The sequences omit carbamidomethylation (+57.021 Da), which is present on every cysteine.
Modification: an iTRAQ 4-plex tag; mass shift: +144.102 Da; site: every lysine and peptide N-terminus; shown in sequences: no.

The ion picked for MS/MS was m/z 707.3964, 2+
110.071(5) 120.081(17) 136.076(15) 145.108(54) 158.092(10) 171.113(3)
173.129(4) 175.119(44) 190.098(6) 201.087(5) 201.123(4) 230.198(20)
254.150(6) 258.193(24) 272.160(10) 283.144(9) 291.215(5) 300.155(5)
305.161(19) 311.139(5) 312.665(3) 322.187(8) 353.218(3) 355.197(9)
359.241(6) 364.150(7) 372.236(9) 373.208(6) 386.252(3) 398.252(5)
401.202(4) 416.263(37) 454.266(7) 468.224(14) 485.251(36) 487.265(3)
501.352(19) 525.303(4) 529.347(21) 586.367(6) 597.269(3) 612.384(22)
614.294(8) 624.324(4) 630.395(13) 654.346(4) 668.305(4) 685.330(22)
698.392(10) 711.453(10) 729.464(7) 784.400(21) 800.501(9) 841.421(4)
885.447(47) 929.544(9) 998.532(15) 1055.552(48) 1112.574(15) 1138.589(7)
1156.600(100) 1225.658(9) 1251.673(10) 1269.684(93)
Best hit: LTGLTVAEYFR
ID confidence: 0.99
PTMs: only the fixed ones
Monoisotopic mass: 1412.7786 Da
Error: -0.2 ppm
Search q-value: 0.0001
Protein: ATP synthase F(1) complex catalytic subunit beta, mitochondrial (Atp5f1b, P56480)
Position in protein: 284-294
Measured neutral mass: 1412.778 Da
Stretches of unproven order: none
Fragment ions:
110.071(5) [unassigned] 120.081(17) [F immonium] 136.076(15) [Y immonium] 145.108(54) [intact tag] 158.092(10) [y1-17] 171.113(3) [int GL]
173.129(4) [int TV-28] 175.119(44) [y1] 190.098(6) [unassigned] 201.087(5) [int AE] 201.123(4) [int TV] 230.198(20) [a1]
254.150(6) [int TGL-18] 258.193(24) [b1] 272.160(10) [int TGL] 283.144(9) [int YF-28] 291.215(5) [unassigned] 300.155(5) [int VAE]
305.161(19) [y2-17] 311.139(5) [int YF] 312.665(3) [unassigned] 322.187(8) [y2] 353.218(3) [unassigned] 355.197(9) [unassigned]
359.241(6) [b2] 364.150(7) [int AEY] 372.236(9) [unassigned] 373.208(6) [int TGLT] 386.252(3) [unassigned] 398.252(5) [b3-18]
401.202(4) [int TVAE] 416.263(37) [b3] 454.266(7) [unassigned] 468.224(14) [y3-17] 485.251(36) [y3] 487.265(3) [unassigned]
501.352(19) [a4] 525.303(4) [unassigned] 529.347(21) [b4] 586.367(6) [unassigned] 597.269(3) [y4-17] 612.384(22) [b5-18]
614.294(8) [y4] 624.324(4) [unassigned] 630.395(13) [b5] 654.346(4) [unassigned] 668.305(4) [y5-17] 685.330(22) [y5]
698.392(10) [precursor-18^2] 711.453(10) [b6-18] 729.464(7) [b6] 784.400(21) [y6] 800.501(9) [b7] 841.421(4) [unassigned]
885.447(47) [y7] 929.544(9) [b8] 998.532(15) [y8] 1055.552(48) [y9] 1112.574(15) [unassigned] 1138.589(7) [y10-18]
1156.600(100) [y10] 1225.658(9) [unassigned] 1251.673(10) [unassigned] 1269.684(93) [unassigned]

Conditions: The material is from Mus musculus. Experimental condition: material: sperm; itraq mix: Cmtm4 knockout and wild type. Enzyme used for proteolysis: trypsin. Analysis was carried out on Q Exactive.